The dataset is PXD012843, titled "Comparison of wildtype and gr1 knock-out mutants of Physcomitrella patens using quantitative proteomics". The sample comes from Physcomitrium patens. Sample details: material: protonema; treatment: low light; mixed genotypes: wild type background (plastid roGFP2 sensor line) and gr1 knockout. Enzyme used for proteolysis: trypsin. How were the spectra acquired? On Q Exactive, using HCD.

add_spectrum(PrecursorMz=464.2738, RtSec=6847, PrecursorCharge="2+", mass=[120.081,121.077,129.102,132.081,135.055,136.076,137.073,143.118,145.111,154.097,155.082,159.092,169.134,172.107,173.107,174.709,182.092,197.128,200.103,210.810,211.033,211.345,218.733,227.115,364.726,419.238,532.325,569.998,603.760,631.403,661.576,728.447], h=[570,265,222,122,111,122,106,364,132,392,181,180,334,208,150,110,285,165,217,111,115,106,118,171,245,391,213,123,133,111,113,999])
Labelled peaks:
imm. F: 120.081
int PV-28: 169.134
a2: 172.107
b2-18: 182.092
int PV: 197.128
b2: 200.103
y6(2+): 364.726
y3: 419.238
y4: 532.325
y6: 728.447
Match: QAPVLPFR
Conf.: almost certain, 98%
Not ruled out: none
Modifications: none
Precursor error: -0.8 ppm
Cleavages seen: 3 of 7
Source protein: 2-C-methyl-D-erythritol 2,4-cyclodiphosphate synthase (LOC112280433, A0A2K1KV37)
Position in protein: 89-96
Neutral mass: 926.533 Da